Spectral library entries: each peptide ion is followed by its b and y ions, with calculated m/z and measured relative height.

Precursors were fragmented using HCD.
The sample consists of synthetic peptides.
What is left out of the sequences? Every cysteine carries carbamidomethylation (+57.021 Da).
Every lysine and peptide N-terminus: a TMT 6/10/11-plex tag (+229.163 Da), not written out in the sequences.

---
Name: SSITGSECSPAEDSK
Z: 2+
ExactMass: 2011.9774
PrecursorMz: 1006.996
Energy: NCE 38
mass: [317.202, 376.276, 404.234, 463.308, 517.318, 578.335, 618.366, 675.387, 707.377, 762.419, 778.414, 875.467, 891.462, 962.499, 1051.493, 1122.530, 1138.525, 1251.572, 1306.615, 1338.604, 1395.626, 1435.657, 1496.674, 1550.684]
rel: [23, 21, 50, 100, 37, 25, 29, 15, 12, 14, 6, 45, 18, 19, 14, 10, 14, 4, 2, 3, 8, 3, 7, 6]
annotation: ["b(1)", "y(1)", "b(2)", "y(2)", "b(3)", "y(3)", "b(4)", "b(5)", "y(4)", "b(6)", "y(5)", "y(6)", "b(7)", "y(7)", "b(8)", "y(8)", "b(9)", "y(9)", "b(11)", "y(10)", "y(11)", "b(12)", "y(12)", "b(13)"]

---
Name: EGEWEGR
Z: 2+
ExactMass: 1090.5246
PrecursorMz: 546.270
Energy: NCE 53
mass: [175.119, 232.140, 359.213, 361.183, 416.234, 545.277, 547.262, 731.356, 733.326]
rel: [88, 100, 41, 12, 46, 93, 16, 6, 9]
annotation: ["y(1)", "y(2)", "b(1)", "y(3)", "b(2)", "b(3)", "y(4)", "b(4)", "y(6)"]

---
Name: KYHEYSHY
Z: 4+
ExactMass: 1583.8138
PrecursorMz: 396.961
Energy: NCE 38
mass: [182.081, 294.218, 296.522, 319.140, 339.536, 375.749, 406.172, 422.901, 444.279, 508.800, 569.235, 587.428, 590.332, 633.848, 698.278, 750.491]
rel: [32, 72, 8, 34, 10, 100, 22, 5, 95, 74, 5, 11, 20, 9, 3, 4]
annotation: ["y(1)", "b(1)^2+", "b(3)^3+", "y(2)", "b(4)^3+", "b(2)^2+", "y(3)", "b(6)^3+", "b(3)^2+", "b(4)^2+", "y(4)", "b(1)", "b(5)^2+", "b(6)^2+", "y(5)", "b(2)"]

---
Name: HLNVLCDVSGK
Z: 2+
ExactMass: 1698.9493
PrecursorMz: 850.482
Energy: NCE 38
mass: [367.229, 376.276, 433.297, 480.313, 520.329, 594.356, 619.398, 693.424, 734.425, 806.509, 894.455, 966.539, 1007.539, 1081.566, 1106.608, 1220.651, 1333.735]
rel: [100, 31, 22, 38, 53, 69, 53, 39, 28, 21, 34, 11, 37, 42, 14, 21, 24]
annotation: ["b(1)", "y(1)", "y(2)", "b(2)", "y(3)", "b(3)", "y(4)", "b(4)", "y(5)", "b(5)", "y(6)", "b(6)", "y(7)", "b(7)", "y(8)", "y(9)", "y(10)"]

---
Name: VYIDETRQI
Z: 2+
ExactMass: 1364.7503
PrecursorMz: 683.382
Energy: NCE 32
mass: [132.102, 260.160, 329.239, 416.262, 492.302, 517.309, 553.806, 605.386, 617.835, 646.352, 720.413, 761.379, 849.456, 874.463, 950.503, 1037.526, 1106.604]
rel: [2, 9, 77, 4, 31, 93, 76, 25, 25, 87, 100, 17, 58, 12, 10, 44, 1]
annotation: ["y(1)", "y(2)", "b(1)", "y(3)", "b(2)", "y(4)", "b(7)^2+", "b(3)", "b(8)^2+", "y(5)", "b(4)", "y(6)", "b(5)", "y(7)", "b(6)", "y(8)", "b(7)"]

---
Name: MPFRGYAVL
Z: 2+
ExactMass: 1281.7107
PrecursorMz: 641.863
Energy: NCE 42
mass: [132.102, 231.170, 361.211, 381.220, 409.731, 413.235, 458.263, 491.263, 526.781, 605.332, 678.393, 761.433, 825.462, 922.515, 981.518, 1052.555]
rel: [11, 24, 100, 25, 7, 1, 11, 17, 25, 29, 5, 4, 5, 66, 4, 5]
annotation: ["y(1)", "y(2)", "b(1)", "b(4)^2+", "b(5)^2+", "y(7)^2+", "b(2)", "b(6)^2+", "b(7)^2+", "b(3)", "y(6)", "b(4)", "y(7)", "y(8)", "b(6)", "b(7)"]

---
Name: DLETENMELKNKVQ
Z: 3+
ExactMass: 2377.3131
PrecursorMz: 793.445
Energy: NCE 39
mass: [147.076, 345.197, 458.281, 587.324, 594.397, 603.403, 688.371, 717.446, 817.414, 831.445, 888.466, 896.506, 931.457, 1017.569, 1062.497, 1187.788, 1191.540, 1304.624]
rel: [10, 100, 15, 32, 10, 8, 15, 12, 18, 8, 8, 5, 20, 5, 8, 5, 15, 5]
annotation: ["y(1)", "b(1)", "b(2)", "b(3)", "y(6)^2+", "y(3)", "b(4)", "y(4)", "b(5)", "b(10)^2+", "b(11)^2+", "y(11)^2+", "b(6)", "y(13)^2+", "b(7)", "y(6)", "b(8)", "b(9)"]

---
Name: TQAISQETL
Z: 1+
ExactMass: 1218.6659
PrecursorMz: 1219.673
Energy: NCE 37
mass: [331.218, 459.276, 530.314, 643.398, 730.430, 858.488, 987.531, 1088.578]
rel: [29, 73, 100, 39, 20, 10, 8, 1]
annotation: ["b(1)", "b(2)", "b(3)", "b(4)", "b(5)", "b(6)", "b(7)", "b(8)"]

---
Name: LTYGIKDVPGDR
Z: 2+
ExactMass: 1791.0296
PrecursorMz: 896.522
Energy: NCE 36
mass: [175.119, 290.146, 343.254, 347.167, 444.220, 444.302, 508.290, 543.289, 567.868, 593.343, 607.365, 625.381, 658.315, 664.387, 674.916, 725.399, 751.953, 777.471, 809.466, 1015.573, 1134.729, 1185.679, 1249.756, 1449.790, 1617.925]
rel: [44, 2, 22, 2, 31, 13, 1, 100, 1, 2, 6, 23, 4, 8, 9, 4, 1, 7, 17, 3, 4, 6, 34, 5, 3]
annotation: ["y(1)", "y(2)", "b(1)", "y(3)", "y(4)", "b(2)", "y(7)^2+", "y(5)", "b(6)^2+", "y(9)^2+", "b(3)", "b(7)^2+", "y(6)", "b(4)", "b(8)^2+", "y(11)^2+", "b(10)^2+", "b(5)", "b(11)^2+", "y(7)", "b(6)", "y(9)", "b(7)", "y(11)", "b(11)"]

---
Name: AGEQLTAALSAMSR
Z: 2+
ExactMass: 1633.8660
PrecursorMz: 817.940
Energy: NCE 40
mass: [175.119, 262.151, 301.207, 358.229, 454.237, 464.229, 487.271, 551.261, 615.330, 664.345, 728.414, 735.382, 806.419, 829.462, 900.499, 907.467, 971.536, 1020.551, 1084.620, 1148.609, 1171.652, 1277.652, 1334.673]
rel: [95, 17, 74, 44, 6, 18, 89, 22, 100, 14, 49, 19, 20, 33, 38, 28, 44, 19, 11, 18, 6, 4, 15]
annotation: ["y(1)", "y(2)", "b(1)", "b(2)", "y(9)^2+", "y(4)", "b(3)", "y(5)", "b(4)", "y(6)", "b(5)", "y(7)", "y(8)", "b(6)", "b(7)", "y(9)", "b(8)", "y(10)", "b(9)", "y(11)", "b(10)", "y(12)", "y(13)"]

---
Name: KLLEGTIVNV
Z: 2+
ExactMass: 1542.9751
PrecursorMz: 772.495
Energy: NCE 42
mass: [118.086, 232.129, 500.334, 550.858, 587.428, 607.400, 656.934, 700.512, 713.955, 813.596, 942.639, 999.660, 1100.708, 1213.792]
rel: [1, 9, 52, 100, 17, 20, 4, 9, 2, 6, 8, 8, 14, 3]
annotation: ["y(1)", "y(2)", "b(5)^2+", "b(6)^2+", "b(1)", "b(7)^2+", "b(8)^2+", "b(2)", "b(9)^2+", "b(3)", "b(4)", "b(5)", "b(6)", "b(7)"]